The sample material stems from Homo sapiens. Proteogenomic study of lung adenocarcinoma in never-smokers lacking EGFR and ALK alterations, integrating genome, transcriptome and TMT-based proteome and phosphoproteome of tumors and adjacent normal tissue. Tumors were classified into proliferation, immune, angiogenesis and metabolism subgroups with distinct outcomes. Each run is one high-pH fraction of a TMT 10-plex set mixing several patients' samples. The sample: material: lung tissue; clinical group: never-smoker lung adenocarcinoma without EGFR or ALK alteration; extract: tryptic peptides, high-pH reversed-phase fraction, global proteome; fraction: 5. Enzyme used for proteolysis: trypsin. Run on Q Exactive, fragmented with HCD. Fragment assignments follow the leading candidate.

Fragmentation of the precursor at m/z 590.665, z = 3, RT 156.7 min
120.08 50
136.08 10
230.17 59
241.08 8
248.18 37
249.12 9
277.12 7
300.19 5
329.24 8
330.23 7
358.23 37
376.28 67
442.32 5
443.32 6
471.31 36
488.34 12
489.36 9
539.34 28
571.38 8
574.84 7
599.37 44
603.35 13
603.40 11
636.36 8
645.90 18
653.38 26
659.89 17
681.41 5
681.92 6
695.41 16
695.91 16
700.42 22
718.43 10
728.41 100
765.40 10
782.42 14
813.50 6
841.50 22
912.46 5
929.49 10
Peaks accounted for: y(1) 376.28; y(2) 539.34; y(3) 653.38; y(4) 782.42; y(5) 929.49; b(1) 358.23; b(2) 471.31; b(3) 599.37; b(4) 728.41; b(5) 841.50; y(3)-NH3 636.36; y(4)-NH3 765.40; y(5)-NH3 912.46; a(1) 330.23; a(2) 443.32; a(3) 571.38; a(4) 700.42; a(5) 813.50; int(FE-CO) 249.12; int(FE) 277.12; F immonium 120.08; Y immonium 136.08; cleaved tag 230.17
First choice: [TMT6plex]-QLQEIFENYK[TMT6plex]
Assignment confidence: 0.99
Not ruled out: none found
Mods: a TMT 6/10/11-plex tag on the N-terminus and a TMT 6/10/11-plex tag on K10
Formula: C76[13C]8H130N16[15N]2O23
Calculated mass: 1768.9765 Da
Matched intensity: 75%
Cleavages seen: 9 of 9
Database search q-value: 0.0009
Precursor neutral mass: 1768.973 Da